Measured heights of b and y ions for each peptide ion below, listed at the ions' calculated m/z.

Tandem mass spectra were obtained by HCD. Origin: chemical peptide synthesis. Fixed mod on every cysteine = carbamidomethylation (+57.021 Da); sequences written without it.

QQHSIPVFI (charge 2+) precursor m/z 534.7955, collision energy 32
132.102 = 56% y1
257.124 = 2% b2
279.170 = 100% y2
297.653 = 2% b5^2+
346.180 = 20% b6^2+
394.183 = 15% b3
395.714 = 2% b7^2+
475.292 = 7% y4
481.215 = 14% b4
594.299 = 55% b5
691.352 = 5% b6
790.421 = 39% b7
937.489 = 6% b8

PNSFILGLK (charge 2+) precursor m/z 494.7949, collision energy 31
147.113 = 37% y1
212.103 = 48% b2
260.197 = 11% y2
299.135 = 18% b3
317.218 = 36% y3
430.302 = 35% y4
446.203 = 8% b4
543.386 = 25% y5
559.287 = 7% b5
690.455 = 20% y6
777.487 = 93% y7
891.530 = 100% y8

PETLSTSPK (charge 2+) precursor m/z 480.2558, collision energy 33
147.113 = 28% y1
227.103 = 48% b2
244.166 = 54% y2
328.150 = 17% b3
331.198 = 16% y3
432.245 = 11% y4
519.277 = 34% y5
632.361 = 21% y6
733.409 = 100% y7
862.452 = 59% y8

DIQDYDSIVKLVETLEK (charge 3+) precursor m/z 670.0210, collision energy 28
147.113 = 11% y1
229.118 = 32% b2
276.155 = 4% y2
357.177 = 4% b3
480.292 = 9% y8^2+
490.287 = 8% y4
529.826 = 3% y9^2+
619.330 = 13% y5
629.884 = 11% y11^2+
687.398 = 15% y12^2+
718.398 = 8% y6
768.930 = 29% y13^2+
826.443 = 89% y14^2+
831.482 = 14% y7
890.472 = 100% y15^2+
959.577 = 9% y8
1058.646 = 9% y9